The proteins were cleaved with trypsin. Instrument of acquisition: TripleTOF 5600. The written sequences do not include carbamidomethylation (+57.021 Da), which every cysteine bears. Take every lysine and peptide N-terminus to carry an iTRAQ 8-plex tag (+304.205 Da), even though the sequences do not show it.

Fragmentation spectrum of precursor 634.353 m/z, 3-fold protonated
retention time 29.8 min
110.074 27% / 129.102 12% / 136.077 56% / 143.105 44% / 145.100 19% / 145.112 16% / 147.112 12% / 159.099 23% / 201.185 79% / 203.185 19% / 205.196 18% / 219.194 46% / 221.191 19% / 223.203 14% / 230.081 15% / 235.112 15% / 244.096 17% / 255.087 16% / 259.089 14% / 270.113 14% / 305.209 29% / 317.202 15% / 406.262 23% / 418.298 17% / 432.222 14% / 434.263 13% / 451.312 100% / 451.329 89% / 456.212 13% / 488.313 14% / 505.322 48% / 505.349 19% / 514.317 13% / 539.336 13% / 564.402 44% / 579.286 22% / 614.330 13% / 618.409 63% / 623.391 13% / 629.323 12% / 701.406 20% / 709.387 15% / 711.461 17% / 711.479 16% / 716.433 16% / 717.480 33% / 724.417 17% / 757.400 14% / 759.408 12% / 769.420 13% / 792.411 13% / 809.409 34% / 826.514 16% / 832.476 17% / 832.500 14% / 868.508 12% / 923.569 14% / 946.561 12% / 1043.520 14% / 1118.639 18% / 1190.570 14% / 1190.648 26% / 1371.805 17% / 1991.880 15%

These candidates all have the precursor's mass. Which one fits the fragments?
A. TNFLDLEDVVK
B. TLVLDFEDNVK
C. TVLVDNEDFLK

The answer is C.

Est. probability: 0.99
Peak identities: 451.312 = y1, 564.402 = y2, 711.479 = y3, 826.514 = y4, 406.262 = b1, 505.322 = b2, 618.409 = b3, 717.480 = b4, 832.500 = b5, 946.561 = b6